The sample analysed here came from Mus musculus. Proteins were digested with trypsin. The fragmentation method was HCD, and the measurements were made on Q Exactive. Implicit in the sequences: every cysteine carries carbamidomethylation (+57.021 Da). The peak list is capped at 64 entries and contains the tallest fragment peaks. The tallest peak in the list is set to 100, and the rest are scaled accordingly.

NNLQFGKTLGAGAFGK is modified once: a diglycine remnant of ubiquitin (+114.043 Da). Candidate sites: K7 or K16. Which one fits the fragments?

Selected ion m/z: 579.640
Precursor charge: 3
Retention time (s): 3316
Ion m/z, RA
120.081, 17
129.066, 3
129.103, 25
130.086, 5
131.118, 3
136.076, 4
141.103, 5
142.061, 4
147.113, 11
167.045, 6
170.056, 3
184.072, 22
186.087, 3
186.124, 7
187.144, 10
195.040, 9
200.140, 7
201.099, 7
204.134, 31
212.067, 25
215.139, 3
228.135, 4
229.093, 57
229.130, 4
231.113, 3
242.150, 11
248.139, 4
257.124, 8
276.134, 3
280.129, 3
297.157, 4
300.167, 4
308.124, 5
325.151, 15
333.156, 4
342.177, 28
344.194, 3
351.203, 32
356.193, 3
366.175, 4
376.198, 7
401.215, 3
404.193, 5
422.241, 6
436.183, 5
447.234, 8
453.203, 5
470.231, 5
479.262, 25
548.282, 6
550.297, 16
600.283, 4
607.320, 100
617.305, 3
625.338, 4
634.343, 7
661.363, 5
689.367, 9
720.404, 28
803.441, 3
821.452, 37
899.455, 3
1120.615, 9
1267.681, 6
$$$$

Take y3 at 351.203, y7 at 607.320 and y9 at 821.452: this evidence fits K7 and not K16. It is on K7, making the peptide NNLQFGK[GG]TLGAGAFGK.

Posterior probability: 99%
Peak annotations: 120.081 (imm. F), 129.066 (GA internal), 129.103 (y1-H2O), 130.086 (y1-NH3), 147.113 (y1), 186.087 (GAG internal), 186.124 (y2-H2O), 187.144 (TL-CO internal), 200.140 (NL-CO internal), 201.099 (a2), 204.134 (y2), 212.067 (b2-NH3), 215.139 (TL internal), 228.135 (NL internal), 229.093 (b2), 242.150 (LQ internal), 248.139 (QF-CO internal), 257.124 (GAGA internal), 276.134 (QF internal), 300.167 (GK[GG] internal), 325.151 (b3-NH3), 333.156 (QFG internal), 342.177 (b3), 344.194 (K[GG]T internal), 351.203 (y3), 356.193 (NLQ internal), 401.215 (GK[GG]T internal), 422.241 (y4), 447.234 (FGK[GG] internal), 470.231 (b4), 479.262 (y5), 548.282 (FGK[GG]T internal), 550.297 (y6), 600.283 (b5-NH3), 607.320 (y7), 617.305 (b5), 625.338 (y12-H2O 2+), 634.343 (y12 2+), 689.367 (y13-H2O 2+), 720.404 (y8), 803.441 (y9-H2O), 821.452 (y9), 1120.615 (y11), 1267.681 (y12)